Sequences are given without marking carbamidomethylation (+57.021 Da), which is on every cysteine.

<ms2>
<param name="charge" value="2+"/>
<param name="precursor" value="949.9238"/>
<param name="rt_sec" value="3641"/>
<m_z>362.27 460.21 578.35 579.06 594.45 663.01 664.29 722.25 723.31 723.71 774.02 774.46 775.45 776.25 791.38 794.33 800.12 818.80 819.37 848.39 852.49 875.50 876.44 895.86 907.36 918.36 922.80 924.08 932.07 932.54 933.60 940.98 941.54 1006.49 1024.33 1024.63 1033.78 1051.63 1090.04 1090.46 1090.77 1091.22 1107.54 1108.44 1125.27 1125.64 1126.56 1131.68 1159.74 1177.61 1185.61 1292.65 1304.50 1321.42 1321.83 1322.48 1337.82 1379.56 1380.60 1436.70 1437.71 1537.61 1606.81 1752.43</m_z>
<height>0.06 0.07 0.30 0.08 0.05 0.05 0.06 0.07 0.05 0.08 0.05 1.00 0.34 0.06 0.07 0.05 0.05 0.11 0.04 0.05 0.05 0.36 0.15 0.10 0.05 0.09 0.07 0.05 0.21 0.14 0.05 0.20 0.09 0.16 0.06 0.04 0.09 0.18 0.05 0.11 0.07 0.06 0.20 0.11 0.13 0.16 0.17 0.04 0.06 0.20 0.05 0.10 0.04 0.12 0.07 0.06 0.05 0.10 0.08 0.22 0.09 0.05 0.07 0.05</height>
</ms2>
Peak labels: y7+ at 774.46, y8+ at 875.50, y7+ iso1 at 775.45, y5+ at 578.35, y15+ at 1436.70, y12+ at 1177.61, b12-H2O+ at 1107.54, parent-H2O++ at 940.98, b12+ at 1125.64, b11-H2O+ at 1006.49, y8+ iso1 at 876.44, b14+ at 1321.42, y11+ at 1090.46, b12-H2O+ iso1 at 1108.44, y17++ at 818.80, y13+ at 1292.65, y14+ at 1379.56, y10+ at 1033.78, y15+ iso1 at 1437.71, y14+ iso1 at 1380.60, b17-H2O+ at 1606.81, b7+ at 722.25, b8-H2O+ at 791.38, y12-H2O+ at 1159.74, y3+ at 362.27, b11+ at 1024.33, b9-H2O+ at 848.39, b16+ at 1537.61
Peptide candidates:
  MMSLGSDSGSATPVSESQK [almost certain, 99%]
Molecular formula: C75H127N21O32S2
Calculated monoisotopic mass: 1897.8397 Da
Matched intensity: 64%
Backbone bonds with an ion: 11 of 18
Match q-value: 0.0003
From protein: Arf-GAP domain-containing protein (AB1Y20_005368, A0AB34J429)
Stretches of unproven order: S3-L4, S10-A11, P13-V14, S15-E16, S17-K19

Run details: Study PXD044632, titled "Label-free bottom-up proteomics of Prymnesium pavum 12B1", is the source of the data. The sample originates from Prymnesium parvum. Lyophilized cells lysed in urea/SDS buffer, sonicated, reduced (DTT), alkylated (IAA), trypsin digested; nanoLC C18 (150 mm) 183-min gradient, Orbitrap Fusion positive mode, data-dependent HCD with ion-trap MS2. Recorded for this sample: strain: 12B1; material: lyophilized cell pellet; extract: tryptic peptides (urea/SDS lysate). Protease used: trypsin. Setup: Orbitrap Fusion, CID. Low-resolution MS/MS; allow 0.5 m/z on fragment masses.